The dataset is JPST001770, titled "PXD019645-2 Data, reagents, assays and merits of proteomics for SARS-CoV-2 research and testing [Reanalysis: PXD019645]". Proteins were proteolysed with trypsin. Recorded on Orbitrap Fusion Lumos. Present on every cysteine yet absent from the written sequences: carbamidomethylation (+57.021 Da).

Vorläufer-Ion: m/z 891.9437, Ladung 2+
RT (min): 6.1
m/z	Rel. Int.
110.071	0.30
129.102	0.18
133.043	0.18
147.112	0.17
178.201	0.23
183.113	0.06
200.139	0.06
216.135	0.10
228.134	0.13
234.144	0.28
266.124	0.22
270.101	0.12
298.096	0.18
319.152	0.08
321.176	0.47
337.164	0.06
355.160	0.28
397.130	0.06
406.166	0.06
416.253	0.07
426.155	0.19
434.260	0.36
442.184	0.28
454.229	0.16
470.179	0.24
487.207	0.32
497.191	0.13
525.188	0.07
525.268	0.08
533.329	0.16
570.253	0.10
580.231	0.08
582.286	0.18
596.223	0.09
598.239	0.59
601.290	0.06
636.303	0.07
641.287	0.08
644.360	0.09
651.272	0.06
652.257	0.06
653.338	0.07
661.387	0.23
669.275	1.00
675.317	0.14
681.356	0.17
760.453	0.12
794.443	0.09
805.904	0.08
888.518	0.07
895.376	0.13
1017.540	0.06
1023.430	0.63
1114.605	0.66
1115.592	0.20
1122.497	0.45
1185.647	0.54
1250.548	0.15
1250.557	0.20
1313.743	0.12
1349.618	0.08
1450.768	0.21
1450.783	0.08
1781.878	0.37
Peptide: TACHQAPEQVQVLSSK (prob. 99%)
Modifications: only the fixed ones
Chemical formula: C74H123N23O26S
Calculated mass: 1781.8730 Da
Error: -0.1 ppm
Cleavages seen: 13 of 15
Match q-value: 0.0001
Precursor neutral mass: 1781.873 Da
Order not shown by the fragments: T1-A2, P7-E8
Marked peaks:
110.071: immonium H
129.102: y_1-H2O
133.043: immonium C(cam)
147.112: y_1
200.139: int QV-CO
216.135: y_2-H2O
228.134: int QV
234.144: y_2
266.124: int HQ
270.101: int CH-CO
298.096: int CH
321.176: y_3
355.160: int PEQ
416.253: y_4-H2O
426.155: int CHQ
434.260: y_4
442.184: a_4
454.229: int PEQV
470.179: b_4
497.191: int ACHQ
533.329: y_5
580.231: b_5-H2O
582.286: int PEQVQ
598.239: b_5
644.360: y_6-NH3
651.272: b_6-H2O
652.257: b_6-NH3
661.387: y_6
669.275: b_6
675.317: b_12^2+
681.356: int PEQVQV
760.453: y_7
805.904: y_14^2+
888.518: y_8
895.376: b_8
1023.430: b_9
1114.605: y_10
1122.497: b_10
1185.647: y_11
1250.557: b_11
1349.618: b_12
1450.768: y_13